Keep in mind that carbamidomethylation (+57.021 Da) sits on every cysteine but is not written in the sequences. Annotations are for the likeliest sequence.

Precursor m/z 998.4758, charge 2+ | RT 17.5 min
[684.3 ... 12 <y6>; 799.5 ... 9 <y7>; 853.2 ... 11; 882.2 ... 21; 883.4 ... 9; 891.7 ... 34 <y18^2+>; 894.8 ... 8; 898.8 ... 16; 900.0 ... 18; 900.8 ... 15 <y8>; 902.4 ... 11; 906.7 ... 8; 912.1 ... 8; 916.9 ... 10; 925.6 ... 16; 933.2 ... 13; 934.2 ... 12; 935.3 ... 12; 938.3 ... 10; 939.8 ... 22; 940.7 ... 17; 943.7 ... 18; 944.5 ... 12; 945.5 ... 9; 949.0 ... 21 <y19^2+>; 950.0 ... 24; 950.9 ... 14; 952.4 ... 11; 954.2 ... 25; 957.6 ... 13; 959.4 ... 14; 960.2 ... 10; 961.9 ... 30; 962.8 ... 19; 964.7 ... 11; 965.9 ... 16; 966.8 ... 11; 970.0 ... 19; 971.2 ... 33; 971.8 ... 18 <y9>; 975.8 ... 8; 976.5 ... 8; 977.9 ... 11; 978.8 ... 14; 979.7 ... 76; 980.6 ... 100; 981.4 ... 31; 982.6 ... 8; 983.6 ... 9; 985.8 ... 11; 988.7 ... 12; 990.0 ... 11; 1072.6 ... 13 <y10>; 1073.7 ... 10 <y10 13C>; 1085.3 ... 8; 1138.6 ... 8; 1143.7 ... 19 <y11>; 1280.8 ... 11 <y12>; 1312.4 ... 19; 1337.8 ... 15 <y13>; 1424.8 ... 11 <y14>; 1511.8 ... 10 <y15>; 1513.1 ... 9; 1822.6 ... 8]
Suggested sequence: VDNGVSSGHATATDATSIHR
Confidence: 99%
Alternative assignments: none in contention
Molecular formula: C80H130N28O32
Mass error: -1.8 ppm
Explained intensity: 19%
Taxon: Chlamydomonas reinhardtii
Precursor neutral mass: 1994.937 Da

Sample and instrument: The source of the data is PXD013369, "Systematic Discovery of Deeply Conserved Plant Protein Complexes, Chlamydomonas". Taxon: Chlamydomonas reinhardtii. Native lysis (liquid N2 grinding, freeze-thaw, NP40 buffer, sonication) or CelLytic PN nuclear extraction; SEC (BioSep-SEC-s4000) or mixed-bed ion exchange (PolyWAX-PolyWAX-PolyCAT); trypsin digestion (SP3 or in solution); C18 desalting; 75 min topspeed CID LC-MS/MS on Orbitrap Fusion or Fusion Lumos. Sample details: run type: fraction series; material: whole cells; fraction: 50. Protease used: trypsin. The spectra were recorded with CID fragmentation. Expect fragment mass errors of up to 0.5 m/z.